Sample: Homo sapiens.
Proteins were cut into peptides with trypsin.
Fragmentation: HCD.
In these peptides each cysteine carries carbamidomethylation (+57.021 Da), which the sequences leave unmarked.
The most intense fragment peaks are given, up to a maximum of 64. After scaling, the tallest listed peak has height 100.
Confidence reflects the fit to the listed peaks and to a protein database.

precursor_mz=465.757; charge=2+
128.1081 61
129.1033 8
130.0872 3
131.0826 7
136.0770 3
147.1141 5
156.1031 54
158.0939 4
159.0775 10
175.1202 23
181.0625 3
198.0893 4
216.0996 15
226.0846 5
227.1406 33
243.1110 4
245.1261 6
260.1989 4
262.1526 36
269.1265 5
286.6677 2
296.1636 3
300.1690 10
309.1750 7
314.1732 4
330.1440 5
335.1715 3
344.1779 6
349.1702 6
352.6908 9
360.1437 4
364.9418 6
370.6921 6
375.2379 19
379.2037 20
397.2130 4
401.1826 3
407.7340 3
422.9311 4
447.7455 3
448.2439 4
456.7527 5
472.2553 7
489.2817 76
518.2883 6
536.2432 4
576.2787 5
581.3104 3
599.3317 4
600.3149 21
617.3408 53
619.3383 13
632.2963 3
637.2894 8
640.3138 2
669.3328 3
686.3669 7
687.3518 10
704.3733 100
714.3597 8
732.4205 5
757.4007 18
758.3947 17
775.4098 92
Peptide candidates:
1. [Acetyl]-LASQNISR (99%)
Elemental formula: C38H67N13O14 | Monoisotopic mass: 929.4930 Da | Backbone bonds with an ion: 7 of 7 | Observed mass: 929.499 Da
Ion assignments: 128.1081 a(1), 131.0826 int. AS-CO, 156.1031 b(1), 158.0939 y(1)-NH3, 159.0775 int. AS, 175.1202 y(1), 198.0893 int. SQ-H2O, 216.0996 int. SQ, 227.1406 b(2), 243.1110 int. QN, 245.1261 y(2)-NH3, 262.1526 y(2), 296.1636 b(3)-H2O, 300.1690 y(5)-H2O++, 309.1750 y(5)++, 314.1732 b(3), 330.1440 int. SQN, 344.1779 y(6)-NH3++, 352.6908 y(6)++, 375.2379 y(3), 379.2037 y(7)-H2O++, 401.1826 int. ASQN, 456.7527 p-H2O++, 472.2553 y(4)-NH3, 489.2817 y(4), 599.3317 y(5)-H2O, 600.3149 y(5)-NH3, 617.3408 y(5), 686.3669 y(6)-H2O, 687.3518 y(6)-NH3, 704.3733 y(6), 757.4007 y(7)-H2O, 775.4098 y(7)